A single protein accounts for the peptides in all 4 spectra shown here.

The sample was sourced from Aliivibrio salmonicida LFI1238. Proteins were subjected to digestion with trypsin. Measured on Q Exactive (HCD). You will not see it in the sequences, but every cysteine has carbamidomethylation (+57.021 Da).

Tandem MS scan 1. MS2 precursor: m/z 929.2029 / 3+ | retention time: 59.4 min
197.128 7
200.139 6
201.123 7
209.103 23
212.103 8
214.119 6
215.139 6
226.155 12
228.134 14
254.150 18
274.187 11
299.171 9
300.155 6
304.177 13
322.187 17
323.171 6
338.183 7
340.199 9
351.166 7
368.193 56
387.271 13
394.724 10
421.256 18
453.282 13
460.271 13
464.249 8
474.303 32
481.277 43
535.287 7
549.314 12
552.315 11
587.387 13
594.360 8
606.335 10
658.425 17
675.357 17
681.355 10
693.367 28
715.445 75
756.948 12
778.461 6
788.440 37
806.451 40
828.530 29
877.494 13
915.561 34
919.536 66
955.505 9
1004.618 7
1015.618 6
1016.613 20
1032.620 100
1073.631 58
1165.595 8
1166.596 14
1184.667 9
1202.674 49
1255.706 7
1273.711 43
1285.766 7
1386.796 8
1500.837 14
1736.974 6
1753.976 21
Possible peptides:
* HAIVGAGSIILPGVNLAEGTSIGALSLVR (confidence 99%)
Identified fragments: b11 (1032.620), y7 (715.445), b10 (919.536), y11 (1073.631), internal PGVN (368.193), y12 (1202.674), y13 (1273.711), internal PGVNL (481.277), b9 (806.451), b9-H2O (788.440), y9 (915.561), y4 (474.303), y8 (828.530), b8 (693.367), b2 (209.103), y18 (1753.976), y10 (1016.613), internal PGV (254.150), b4 (421.256), b3 (322.187), b8-H2O (675.357), y6 (658.425), y15 (1500.837), internal NL (228.134), y5 (587.387), y3 (387.271), b10++ (460.271), b3-H2O (304.177), y18++ (877.494), b16++ (756.948), b6 (549.314), y2 (274.187), internal PGVNLA (552.315), b9-H2O++ (394.724), b7 (606.335), internal NLA (299.171), y12-H2O (1184.667), y14 (1386.796), internal SI (201.123), y13-H2O (1255.706), a11 (1004.618), b14 (1285.766), b8-H2O++ (338.183), internal NL-CO (200.139), a9 (778.461), internal VN (214.119)

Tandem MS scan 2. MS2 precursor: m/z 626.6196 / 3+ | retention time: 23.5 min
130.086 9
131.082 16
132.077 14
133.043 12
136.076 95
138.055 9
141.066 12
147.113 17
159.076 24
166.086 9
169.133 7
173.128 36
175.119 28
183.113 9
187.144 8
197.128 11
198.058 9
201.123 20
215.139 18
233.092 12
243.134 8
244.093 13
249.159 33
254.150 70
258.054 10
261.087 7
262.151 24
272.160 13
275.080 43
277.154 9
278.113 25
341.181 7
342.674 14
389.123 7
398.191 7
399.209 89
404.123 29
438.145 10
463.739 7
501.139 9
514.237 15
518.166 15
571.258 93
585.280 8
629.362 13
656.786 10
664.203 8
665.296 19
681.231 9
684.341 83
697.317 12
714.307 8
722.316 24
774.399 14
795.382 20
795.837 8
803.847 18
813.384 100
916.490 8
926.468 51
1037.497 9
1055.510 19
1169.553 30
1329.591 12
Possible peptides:
* ASIYNCNEIELGDHSR (confidence 99%)
Identified fragments: y7 (813.384), imm(Y) (136.076), y5 (571.258), y3 (399.209), y6 (684.341), b3-H2O (254.150), y8 (926.468), internal NC (275.080), internal SI-CO (173.128), internal IY-CO (249.159), y10 (1169.553), internal CNE (404.123), y1 (175.119), internal YN (278.113), b2 (159.076), y12++ (722.316), y2 (262.151), internal SI (201.123), y11++ (665.296), y9 (1055.510), internal EI-CO (215.139), y13++ (803.847), a2 (131.082), internal NCNE (518.166), y4 (514.237), y6++ (342.674), b3 (272.160), internal NE (244.093), b2-H2O (141.066), y11 (1329.591), imm(C(cam)) (133.043), internal YNC (438.145), y11-NH3++ (656.786), y9-H2O (1037.497), internal SI-H2O (183.113), internal IY (277.154), y10++ (585.280), internal EI (243.134), internal NCN (389.123), y8++ (463.739), y7-H2O++ (398.191)

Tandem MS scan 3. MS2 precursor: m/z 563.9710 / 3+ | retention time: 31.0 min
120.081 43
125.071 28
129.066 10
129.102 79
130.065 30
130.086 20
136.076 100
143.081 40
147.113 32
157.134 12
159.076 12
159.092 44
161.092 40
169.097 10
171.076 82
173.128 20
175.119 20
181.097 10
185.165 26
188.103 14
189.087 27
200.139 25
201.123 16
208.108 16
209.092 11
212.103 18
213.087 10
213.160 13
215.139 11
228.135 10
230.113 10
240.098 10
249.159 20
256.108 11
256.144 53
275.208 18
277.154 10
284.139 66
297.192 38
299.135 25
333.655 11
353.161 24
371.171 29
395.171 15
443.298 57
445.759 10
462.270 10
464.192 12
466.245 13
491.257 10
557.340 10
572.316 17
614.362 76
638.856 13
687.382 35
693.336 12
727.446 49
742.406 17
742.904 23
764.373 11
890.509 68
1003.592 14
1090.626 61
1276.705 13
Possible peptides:
* STQPWSIYLGNPAKK (confidence 99%)
Identified fragments: imm(Y) (136.076), b2-H2O (171.076), y1-H2O (129.102), y6 (614.362), y8 (890.509), internal PW (284.139), y10 (1090.626), y4 (443.298), internal PW-CO (256.144), y7 (727.446), imm(W) (159.092), a2 (161.092), internal PAK (297.192), y12++ (687.382), y1 (147.113), internal PWS (371.171), b2 (189.087), internal AK (200.139), b3-H2O (299.135), internal PWS-H2O (353.161), y13-NH3++ (742.904), internal SI-CO (173.128), y1-NH3 (130.086), internal IY-CO (249.159), y2 (275.208), internal NP (212.103), y13-H2O++ (742.406), internal SI (201.123), y9 (1003.592), y11++ (638.856), y11 (1276.705), internal TQ (230.113), internal IY (277.154), internal PA (169.097), y5 (557.340), y8++ (445.759)

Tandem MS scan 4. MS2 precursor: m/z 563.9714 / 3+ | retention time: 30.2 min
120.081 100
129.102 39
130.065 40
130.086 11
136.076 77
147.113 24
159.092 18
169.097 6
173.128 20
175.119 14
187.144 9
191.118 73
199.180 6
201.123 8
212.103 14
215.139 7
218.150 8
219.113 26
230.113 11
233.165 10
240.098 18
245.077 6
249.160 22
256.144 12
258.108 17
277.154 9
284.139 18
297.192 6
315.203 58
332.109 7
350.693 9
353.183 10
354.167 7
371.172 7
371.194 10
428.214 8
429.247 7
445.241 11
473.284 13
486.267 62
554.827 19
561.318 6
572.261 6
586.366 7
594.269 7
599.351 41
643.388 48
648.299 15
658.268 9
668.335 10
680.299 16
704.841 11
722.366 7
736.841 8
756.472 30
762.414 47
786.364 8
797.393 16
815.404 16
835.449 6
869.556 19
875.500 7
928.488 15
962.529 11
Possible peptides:
* KSTQPWSIYLGNPAK (confidence 99%)
Identified fragments: imm(Y) (136.076), y5 (486.267), y3 (315.203), y7 (762.414), y6 (599.351), y1-H2O (129.102), y1 (147.113), b7 (815.404), b7-H2O (797.393), b8 (928.488), y1-NH3 (130.086), y9 (962.529), b4 (445.241), y2-NH3 (201.123), b4-NH3 (428.214), y2 (218.150), internal PWS (371.172), y8 (875.500), y4 (429.247), y3-H2O (297.192)

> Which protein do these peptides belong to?
Chloramphenicol acetyltransferase (VSAL_II0206, B6EQI7).

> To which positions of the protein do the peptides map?
ASIYNCNEIELGDHSR (27-42), HAIVGAGSIILPGVNLAEGTSIGALSLVR (122-150), KSTQPWSIYLGNPAK (151-165), STQPWSIYLGNPAKK (152-166).

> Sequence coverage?
Coverage = 61/186 residues = 33%.